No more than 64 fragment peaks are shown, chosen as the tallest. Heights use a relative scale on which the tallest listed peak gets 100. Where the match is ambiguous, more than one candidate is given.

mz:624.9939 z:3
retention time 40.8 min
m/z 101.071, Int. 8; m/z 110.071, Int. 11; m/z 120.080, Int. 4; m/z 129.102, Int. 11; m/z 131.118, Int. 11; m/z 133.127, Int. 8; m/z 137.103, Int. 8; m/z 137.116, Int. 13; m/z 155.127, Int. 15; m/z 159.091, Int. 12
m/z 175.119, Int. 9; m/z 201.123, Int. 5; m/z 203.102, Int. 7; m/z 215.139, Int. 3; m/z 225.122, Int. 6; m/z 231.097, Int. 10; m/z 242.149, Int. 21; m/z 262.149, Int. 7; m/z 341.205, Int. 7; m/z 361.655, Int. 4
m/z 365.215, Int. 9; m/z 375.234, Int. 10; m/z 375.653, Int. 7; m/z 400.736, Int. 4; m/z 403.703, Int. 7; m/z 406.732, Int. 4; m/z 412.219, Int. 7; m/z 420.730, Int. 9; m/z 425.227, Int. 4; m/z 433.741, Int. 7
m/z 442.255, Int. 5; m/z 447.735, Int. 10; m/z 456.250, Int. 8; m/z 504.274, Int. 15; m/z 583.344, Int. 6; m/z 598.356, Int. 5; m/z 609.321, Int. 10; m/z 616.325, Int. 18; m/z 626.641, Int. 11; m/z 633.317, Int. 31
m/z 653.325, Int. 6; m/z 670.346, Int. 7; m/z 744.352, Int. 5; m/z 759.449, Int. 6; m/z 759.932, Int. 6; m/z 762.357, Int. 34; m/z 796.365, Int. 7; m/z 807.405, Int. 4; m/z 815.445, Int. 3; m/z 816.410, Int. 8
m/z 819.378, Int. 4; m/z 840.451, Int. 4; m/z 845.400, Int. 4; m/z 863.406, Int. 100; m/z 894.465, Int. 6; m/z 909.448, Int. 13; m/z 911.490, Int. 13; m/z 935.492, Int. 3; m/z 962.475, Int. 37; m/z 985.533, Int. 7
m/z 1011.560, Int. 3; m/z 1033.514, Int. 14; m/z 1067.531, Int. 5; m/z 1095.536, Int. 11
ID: LQKLDNQAVTEEELSR (high, 99%)
Modified residues: none
Calculated monoisotopic mass: 1871.9589 Da
Error: +0.5 ppm
Explained intensity: 58%
Protein's organism: Homo sapiens
Neutral mass: 1871.960 Da
Stretches of unproven order: L1-Q2, K3-D5, N6-Q7
Matched peaks: [(175.119, "y1"), (262.149, "y2"), (375.234, "y3"), (504.274, "y4"), (633.317, "y5"), (762.357, "y6"), (863.406, "y7"), (962.475, "y8"), (1033.514, "y9"), (816.410, "y14++"), (242.149, "b2"), (598.356, "b5"), (840.451, "b7"), (420.730, "b7++"), (911.490, "b8"), (456.250, "b8++"), (744.352, "y6-H2O"), (845.400, "y7-H2O"), (807.405, "y14-H2O++"), (225.122, "b2-NH3"), (412.219, "b7-NH3++"), (894.465, "b8-NH3"), (447.735, "b8-NH3++"), (201.123, "VT internal"), (203.102, "TE-CO internal"), (231.097, "TE internal"), (101.071, "immonium Q")]

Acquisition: Organism: Homo sapiens. The peptides come from proteins digested with trypsin. Fragmentation mode: HCD.